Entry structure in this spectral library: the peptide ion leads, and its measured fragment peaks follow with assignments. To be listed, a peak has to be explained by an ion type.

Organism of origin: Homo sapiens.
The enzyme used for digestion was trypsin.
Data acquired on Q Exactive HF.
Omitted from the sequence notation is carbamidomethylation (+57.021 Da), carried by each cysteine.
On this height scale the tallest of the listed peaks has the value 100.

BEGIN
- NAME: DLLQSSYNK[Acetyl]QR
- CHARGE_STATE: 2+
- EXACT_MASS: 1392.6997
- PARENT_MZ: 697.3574
|m/z|相対強度 (%)|帰属|
|:-:|:-:|:-:|
|126.091|31|Imm-K(ac)-NH3|
|136.076|20|Imm-Y|
|175.118|13|y1|
|201.124|81|a2|
|229.118|100|b2|
|242.150|28|internal LQ|
|587.327|42|y4|
|750.383|18|y5|
|837.417|33|y6|
|924.449|85|y7|
|1052.508|53|y8|
END
ID confidence: 0.99